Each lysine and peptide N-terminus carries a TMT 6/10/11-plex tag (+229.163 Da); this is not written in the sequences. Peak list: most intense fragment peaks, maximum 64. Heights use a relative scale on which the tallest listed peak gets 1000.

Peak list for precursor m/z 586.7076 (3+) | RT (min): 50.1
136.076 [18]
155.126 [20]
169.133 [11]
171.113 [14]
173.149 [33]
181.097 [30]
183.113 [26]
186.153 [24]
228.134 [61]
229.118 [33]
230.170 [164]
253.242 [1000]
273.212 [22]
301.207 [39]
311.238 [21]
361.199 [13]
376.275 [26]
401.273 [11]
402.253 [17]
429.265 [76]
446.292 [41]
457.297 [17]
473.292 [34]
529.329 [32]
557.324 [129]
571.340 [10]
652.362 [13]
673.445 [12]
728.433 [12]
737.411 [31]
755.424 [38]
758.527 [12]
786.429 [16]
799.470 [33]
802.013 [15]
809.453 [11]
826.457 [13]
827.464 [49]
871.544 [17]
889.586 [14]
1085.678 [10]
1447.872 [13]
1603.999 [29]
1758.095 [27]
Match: AQKTPTSPLK - favoured; or AKTQPTSLPK - outside chance
The fragments do not clearly separate these candidates.
What each peak is, assuming the first: 230.170 is intact tag, 273.212 is a1, 301.207 is b1, 376.275 is y1, 401.273 is a2, 429.265 is b2, 673.445 is y4, 758.527 is a3, 871.544 is y6, 1085.678 is b6

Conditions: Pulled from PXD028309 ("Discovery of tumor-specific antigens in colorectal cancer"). Source species: Homo sapiens. The sample: material: colon tissue (tumor and matched normal adjacent tissue); clinical group: colorectal cancer patient; extract: MHC class I immunoprecipitation (W6/32); tmt channels: normal adjacent tissue (126) and tumor (127N). Digestion: trypsin. Which instrument? Orbitrap Exploris 480.